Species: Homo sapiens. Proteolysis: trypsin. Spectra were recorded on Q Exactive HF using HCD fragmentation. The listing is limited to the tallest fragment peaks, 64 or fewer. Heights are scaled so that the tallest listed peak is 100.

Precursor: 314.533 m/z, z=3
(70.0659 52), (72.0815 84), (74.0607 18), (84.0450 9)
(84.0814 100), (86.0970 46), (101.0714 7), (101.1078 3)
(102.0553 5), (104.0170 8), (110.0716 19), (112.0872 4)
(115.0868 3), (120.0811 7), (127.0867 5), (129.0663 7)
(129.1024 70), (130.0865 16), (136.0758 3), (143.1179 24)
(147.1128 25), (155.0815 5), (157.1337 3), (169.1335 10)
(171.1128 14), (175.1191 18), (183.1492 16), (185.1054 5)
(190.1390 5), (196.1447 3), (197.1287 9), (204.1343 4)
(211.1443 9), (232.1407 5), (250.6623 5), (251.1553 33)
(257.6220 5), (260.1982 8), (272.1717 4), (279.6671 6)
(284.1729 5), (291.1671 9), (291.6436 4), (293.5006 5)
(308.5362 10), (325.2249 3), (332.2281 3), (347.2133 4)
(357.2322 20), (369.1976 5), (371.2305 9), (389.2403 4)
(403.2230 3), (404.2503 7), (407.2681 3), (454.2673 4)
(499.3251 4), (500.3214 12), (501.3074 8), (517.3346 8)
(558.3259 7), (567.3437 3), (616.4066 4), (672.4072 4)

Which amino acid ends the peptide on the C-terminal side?
Lysine (K)

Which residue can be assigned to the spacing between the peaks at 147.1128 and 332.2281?
Spacing 185.1153 -> lysine (K) with carbamidomethylation, residue mass 185.1164.

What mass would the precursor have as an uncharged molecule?
Multiplying (m/z − 1.00728) by 3 gives a neutral mass of 940.577 Da.

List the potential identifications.
1. VAVATPAK[Carbamidomethyl]K (90%)

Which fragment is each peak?
mz,ion
84.0814,imm. K-17
72.0815,imm. V
129.1024,y1-18
70.0659,imm. P
147.1128,y1
143.1179,a2
74.0607,y1^2+
130.0865,y1-17
171.1128,b2
500.3214,y4
250.6623,y4^2+
389.2403,b8-18^2+
672.4072,y6
332.2281,y2
101.1078,imm. K

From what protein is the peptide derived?
Nucleolin (NCL, P19338), residues 72 to 80.

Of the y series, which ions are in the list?
y1, y2, y4 and y6.